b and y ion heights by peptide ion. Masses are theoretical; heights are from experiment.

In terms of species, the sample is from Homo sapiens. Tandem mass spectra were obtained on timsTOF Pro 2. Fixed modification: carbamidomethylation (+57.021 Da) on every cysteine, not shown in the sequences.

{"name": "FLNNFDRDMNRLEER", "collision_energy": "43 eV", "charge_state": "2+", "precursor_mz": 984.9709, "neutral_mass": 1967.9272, "peaks": [
  {"Mz": 702.389, "I": 58, "annotation": "y5+"},
  {"Mz": 751.341, "I": 16, "annotation": "b6+"},
  {"Mz": 907.442, "I": 62, "annotation": "b7+"},
  {"Mz": 947.473, "I": 100, "annotation": "y7+"},
  {"Mz": 1022.469, "I": 44, "annotation": "b8+"},
  {"Mz": 1062.500, "I": 17, "annotation": "y8+"},
  {"Mz": 1423.654, "I": 16, "annotation": "b11+"}
]}

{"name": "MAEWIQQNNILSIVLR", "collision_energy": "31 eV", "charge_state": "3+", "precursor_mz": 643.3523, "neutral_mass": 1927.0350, "peaks": [
  {"Mz": 288.203, "I": 58, "annotation": "y2+"},
  {"Mz": 332.127, "I": 100, "annotation": "b3+"},
  {"Mz": 387.271, "I": 80, "annotation": "y3+"},
  {"Mz": 500.355, "I": 65, "annotation": "y4+"},
  {"Mz": 518.207, "I": 97, "annotation": "b4+"},
  {"Mz": 587.388, "I": 55, "annotation": "y5+"},
  {"Mz": 631.291, "I": 17, "annotation": "b5+"},
  {"Mz": 700.472, "I": 91, "annotation": "y6+"},
  {"Mz": 759.349, "I": 32, "annotation": "b6+"},
  {"Mz": 927.599, "I": 58, "annotation": "y8+"},
  {"Mz": 1001.451, "I": 64, "annotation": "b8+"},
  {"Mz": 1041.641, "I": 35, "annotation": "y9+"},
  {"Mz": 1115.494, "I": 73, "annotation": "b9+"},
  {"Mz": 1228.578, "I": 15, "annotation": "b10+"}
]}

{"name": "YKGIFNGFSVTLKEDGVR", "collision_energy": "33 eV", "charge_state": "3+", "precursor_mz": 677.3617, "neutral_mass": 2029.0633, "peaks": [
  {"Mz": 408.732, "I": 18, "annotation": "y7++"},
  {"Mz": 446.236, "I": 100, "annotation": "y4+"},
  {"Mz": 575.278, "I": 80, "annotation": "y5+"},
  {"Mz": 625.841, "I": 79, "annotation": "y11++"},
  {"Mz": 711.373, "I": 79, "annotation": "y13++"},
  {"Mz": 784.907, "I": 45, "annotation": "y14++"},
  {"Mz": 816.457, "I": 32, "annotation": "y7+"},
  {"Mz": 869.960, "I": 18, "annotation": "y16++"},
  {"Mz": 917.505, "I": 53, "annotation": "y8+"},
  {"Mz": 1103.605, "I": 17, "annotation": "y10+"},
  {"Mz": 1307.695, "I": 15, "annotation": "y12+"}
]}

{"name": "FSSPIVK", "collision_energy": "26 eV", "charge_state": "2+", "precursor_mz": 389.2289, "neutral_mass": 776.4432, "peaks": [
  {"Mz": 246.181, "I": 100, "annotation": "y2+"},
  {"Mz": 419.193, "I": 16, "annotation": "b4+"},
  {"Mz": 456.318, "I": 46, "annotation": "y4+"},
  {"Mz": 543.350, "I": 65, "annotation": "y5+"},
  {"Mz": 630.382, "I": 64, "annotation": "y6+"}
]}

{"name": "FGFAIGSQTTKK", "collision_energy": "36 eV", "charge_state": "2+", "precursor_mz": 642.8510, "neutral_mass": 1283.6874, "peaks": [
  {"Mz": 275.208, "I": 29, "annotation": "y2+"},
  {"Mz": 352.166, "I": 66, "annotation": "b3+"},
  {"Mz": 376.255, "I": 54, "annotation": "y3+"},
  {"Mz": 423.203, "I": 96, "annotation": "b4+"},
  {"Mz": 477.303, "I": 12, "annotation": "y4+"},
  {"Mz": 536.287, "I": 12, "annotation": "b5+"},
  {"Mz": 605.362, "I": 30, "annotation": "y5+"},
  {"Mz": 692.394, "I": 76, "annotation": "y6+"},
  {"Mz": 749.415, "I": 64, "annotation": "y7+"},
  {"Mz": 862.499, "I": 86, "annotation": "y8+"},
  {"Mz": 933.536, "I": 26, "annotation": "y9+"},
  {"Mz": 1137.626, "I": 55, "annotation": "y11+"},
  {"Mz": 1138.589, "I": 100, "annotation": "b11+"}
]}

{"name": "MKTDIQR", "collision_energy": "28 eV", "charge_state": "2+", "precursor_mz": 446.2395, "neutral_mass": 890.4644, "peaks": [
  {"Mz": 260.143, "I": 82, "annotation": "b2+"},
  {"Mz": 303.178, "I": 54, "annotation": "y2+"},
  {"Mz": 416.262, "I": 65, "annotation": "y3+"},
  {"Mz": 531.289, "I": 38, "annotation": "y4+"},
  {"Mz": 589.301, "I": 41, "annotation": "b5+"},
  {"Mz": 632.336, "I": 100, "annotation": "y5+"},
  {"Mz": 760.431, "I": 32, "annotation": "y6+"}
]}